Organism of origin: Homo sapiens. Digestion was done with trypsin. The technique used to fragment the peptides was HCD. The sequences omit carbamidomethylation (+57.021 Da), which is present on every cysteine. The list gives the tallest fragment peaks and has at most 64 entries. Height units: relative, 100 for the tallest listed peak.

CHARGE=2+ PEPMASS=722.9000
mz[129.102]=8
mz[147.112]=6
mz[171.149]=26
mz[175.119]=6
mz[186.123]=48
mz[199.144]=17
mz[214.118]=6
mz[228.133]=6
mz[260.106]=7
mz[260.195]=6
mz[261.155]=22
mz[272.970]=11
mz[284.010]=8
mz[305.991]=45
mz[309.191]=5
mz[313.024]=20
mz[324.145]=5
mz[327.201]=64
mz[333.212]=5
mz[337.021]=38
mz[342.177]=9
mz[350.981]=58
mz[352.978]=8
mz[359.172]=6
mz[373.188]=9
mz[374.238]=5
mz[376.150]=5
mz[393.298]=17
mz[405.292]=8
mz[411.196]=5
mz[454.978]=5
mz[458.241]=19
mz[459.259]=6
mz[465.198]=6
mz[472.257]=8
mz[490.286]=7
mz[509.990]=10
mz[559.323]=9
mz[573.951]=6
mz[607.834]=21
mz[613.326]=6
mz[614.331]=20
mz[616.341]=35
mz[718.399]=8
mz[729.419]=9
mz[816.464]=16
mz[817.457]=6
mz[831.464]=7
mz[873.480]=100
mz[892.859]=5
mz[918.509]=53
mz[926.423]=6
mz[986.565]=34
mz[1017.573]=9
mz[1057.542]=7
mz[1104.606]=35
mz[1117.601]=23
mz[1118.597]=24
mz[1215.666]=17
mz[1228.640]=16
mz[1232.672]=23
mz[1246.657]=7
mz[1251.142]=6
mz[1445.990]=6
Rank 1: VVQMLGSLGGQINK with an M+1 precursor [90%]
Backbone bonds with an ion: 11 of 13 | Species: Homo sapiens | Measured neutral mass: 1443.785 Da (M+1 peak) | Order not shown by the fragments: G10-Q11
Matched peaks:
147.11	y1
261.16	y2
374.24	y3
559.32	y5
616.34	y6
729.42	y7
816.46	y8
873.48	y9
986.57	y10
1117.60	y11
199.14	b2
327.20	b3
458.24	b4
129.10	y1-H2O
1228.64	y12-NH3
614.33	y12-H2O 2+
309.19	b3-H2O
171.15	a2
228.13	internal VQ
260.11	internal QM
359.17	internal VQM
373.19	internal QML
472.26	internal VQML
1118.60	y11 M+1